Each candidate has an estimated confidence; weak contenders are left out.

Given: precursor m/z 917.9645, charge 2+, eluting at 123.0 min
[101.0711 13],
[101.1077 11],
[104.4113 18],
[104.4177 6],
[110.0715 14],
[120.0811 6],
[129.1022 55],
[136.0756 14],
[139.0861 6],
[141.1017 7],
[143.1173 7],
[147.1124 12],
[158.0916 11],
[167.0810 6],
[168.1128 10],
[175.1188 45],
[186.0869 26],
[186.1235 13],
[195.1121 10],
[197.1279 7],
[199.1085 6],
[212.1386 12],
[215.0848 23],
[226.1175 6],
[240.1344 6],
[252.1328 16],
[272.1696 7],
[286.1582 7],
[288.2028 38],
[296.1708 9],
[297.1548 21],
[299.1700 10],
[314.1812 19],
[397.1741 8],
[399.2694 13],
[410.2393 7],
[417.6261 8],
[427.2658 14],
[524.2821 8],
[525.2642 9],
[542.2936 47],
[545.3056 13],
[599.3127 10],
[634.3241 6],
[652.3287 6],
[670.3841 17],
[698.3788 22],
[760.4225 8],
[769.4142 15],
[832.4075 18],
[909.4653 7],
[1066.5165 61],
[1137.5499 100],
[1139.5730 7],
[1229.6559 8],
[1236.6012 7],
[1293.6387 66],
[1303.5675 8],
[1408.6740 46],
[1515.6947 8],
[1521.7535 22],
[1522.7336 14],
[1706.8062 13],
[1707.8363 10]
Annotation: 175.1188 = y1 | 288.2028 = y2 | 545.3056 = y4 | 832.4075 = y7 | 1066.5165 = y9 | 1137.5499 = y10 | 1293.6387 = y12 | 1408.6740 = y13 | 1521.7535 = y14 | 186.1235 = b2 | 314.1812 = b3 | 427.2658 = b4 | 542.2936 = b5 | 599.3127 = b6 | 698.3788 = b7 | 769.4142 = b8 | 158.0916 = y1-NH3 | 168.1128 = b2-H2O | 296.1708 = b3-H2O | 297.1548 = b3-NH3 | 410.2393 = b4-NH3 | 524.2821 = b5-H2O | 525.2642 = b5-NH3 | 101.1077 = a1 | 399.2694 = a4 | 670.3841 = a7 | 909.4653 = p-NH3++ | 186.0869 = internal-GQ | 299.1700 = internal-GQL | 101.0711 = Imm-Q | 120.0811 = Imm-F
Sequence: KGQLDGVAFSGTEQELR [99%]
PTMs: none; Elemental formula: C78H127N23O28; Theoretical neutral mass: 1833.9221 Da; Mass error: -4.2 ppm; Bonds covered: 11 of 16; From protein: Tol-Pal system protein TolB (tolB, Q7WFN4); Protein positions: 138-154; Taxon: Bordetella bronchiseptica

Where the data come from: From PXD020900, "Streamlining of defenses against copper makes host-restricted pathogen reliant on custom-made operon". This one is from Bordetella bronchiseptica. Conditions of this sample: material: cells; medium: Stainer-Scholte medium. The protein sample was treated with trypsin for digestion. Spectra were acquired on Q Exactive.